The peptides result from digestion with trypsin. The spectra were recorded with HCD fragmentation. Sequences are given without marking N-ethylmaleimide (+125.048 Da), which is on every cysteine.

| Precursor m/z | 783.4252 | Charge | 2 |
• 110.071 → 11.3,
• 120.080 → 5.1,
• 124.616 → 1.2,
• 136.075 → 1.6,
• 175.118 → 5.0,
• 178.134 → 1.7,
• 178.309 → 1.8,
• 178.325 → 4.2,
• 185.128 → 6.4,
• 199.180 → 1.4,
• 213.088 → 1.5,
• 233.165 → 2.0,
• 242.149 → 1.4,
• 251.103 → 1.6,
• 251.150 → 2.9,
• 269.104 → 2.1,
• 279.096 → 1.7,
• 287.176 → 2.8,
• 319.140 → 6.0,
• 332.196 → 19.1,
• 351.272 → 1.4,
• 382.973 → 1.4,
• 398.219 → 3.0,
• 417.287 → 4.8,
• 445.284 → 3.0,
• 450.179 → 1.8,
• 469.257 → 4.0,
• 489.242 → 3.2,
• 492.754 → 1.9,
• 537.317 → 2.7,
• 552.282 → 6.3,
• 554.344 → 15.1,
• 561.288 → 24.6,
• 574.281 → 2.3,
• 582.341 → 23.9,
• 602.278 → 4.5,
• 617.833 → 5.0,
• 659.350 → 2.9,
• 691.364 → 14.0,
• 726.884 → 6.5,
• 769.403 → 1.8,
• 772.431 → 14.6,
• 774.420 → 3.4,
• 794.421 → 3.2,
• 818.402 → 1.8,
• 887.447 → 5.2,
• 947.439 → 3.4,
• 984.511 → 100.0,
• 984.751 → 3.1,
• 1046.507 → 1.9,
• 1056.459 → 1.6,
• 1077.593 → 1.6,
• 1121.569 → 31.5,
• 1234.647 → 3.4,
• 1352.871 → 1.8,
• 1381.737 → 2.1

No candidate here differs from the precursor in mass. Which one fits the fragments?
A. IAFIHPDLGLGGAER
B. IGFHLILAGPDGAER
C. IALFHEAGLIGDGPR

A, namely IAFIHPDLGLGGAER. Matching b and y ions: 20 for A, 2 for B and 11 for C.

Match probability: 99%
Peak assignments: {"110.071": "imm. H", "120.080": "imm. F", "175.118": "y1", "185.128": "b2", "213.088": "internal PD", "251.150": "internal IH", "332.196": "b3", "398.219": "internal FIH", "417.287": "a4", "445.284": "b4", "469.257": "internal AFIH", "489.242": "y5", "492.754": "y10 2+", "552.282": "y11-H2O 2+", "554.344": "a5", "561.288": "y11 2+", "582.341": "b5", "617.833": "y12 2+", "659.350": "y7", "691.364": "y13 2+", "726.884": "y14 2+", "772.431": "y8", "774.420": "precursor-H2O 2+", "794.421": "b7", "887.447": "y9", "984.511": "y10", "1077.593": "b10", "1121.569": "y11", "1234.647": "y12", "1381.737": "y13"}